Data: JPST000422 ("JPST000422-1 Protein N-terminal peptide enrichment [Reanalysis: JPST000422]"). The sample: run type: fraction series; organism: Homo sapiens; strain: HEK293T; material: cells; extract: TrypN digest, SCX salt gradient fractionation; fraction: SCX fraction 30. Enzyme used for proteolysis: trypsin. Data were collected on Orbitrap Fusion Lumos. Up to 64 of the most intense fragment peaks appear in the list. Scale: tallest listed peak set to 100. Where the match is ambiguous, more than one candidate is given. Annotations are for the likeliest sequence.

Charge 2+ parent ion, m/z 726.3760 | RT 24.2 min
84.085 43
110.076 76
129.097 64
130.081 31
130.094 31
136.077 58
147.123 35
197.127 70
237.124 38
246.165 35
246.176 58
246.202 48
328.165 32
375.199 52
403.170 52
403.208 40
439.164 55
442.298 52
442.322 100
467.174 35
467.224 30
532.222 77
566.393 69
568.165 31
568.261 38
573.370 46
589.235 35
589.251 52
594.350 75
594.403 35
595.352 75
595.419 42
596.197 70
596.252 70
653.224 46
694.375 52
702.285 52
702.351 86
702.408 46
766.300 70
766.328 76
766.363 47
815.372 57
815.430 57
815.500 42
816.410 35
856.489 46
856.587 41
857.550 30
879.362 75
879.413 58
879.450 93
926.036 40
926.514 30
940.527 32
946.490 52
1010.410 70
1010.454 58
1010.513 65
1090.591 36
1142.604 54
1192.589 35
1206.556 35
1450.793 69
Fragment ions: 246.176 [y2 +VK] | 442.298 [y4 +PV] | 467.174 [b4] | 596.197 [b5 +E] | 653.224 [b6 +G] | 766.328 [b7 +L] | 879.413 [b8 +L] | 1010.454 [b9 +M] | 1206.556 [b11 +PV] | 130.081 [y1-NH3] | 403.170 [b4-CH4SO] | 589.235 [b6-CH4SO] | 694.375 [parent-CH4SO++]
Sequence: [Gln->pyro-Glu]-QAM[Oxidation]HEGLLMPVVK
ID confidence: 99%
Modified residues: cyclisation to pyroglutamate on the N-terminus and oxidation on M3
Precursor mass error: +4.3 ppm
Share of listed intensity explained: 20%
Neutral mass: 1450.737 Da
Order not shown by the fragments: Q1-H4, P10-V11, V12-K13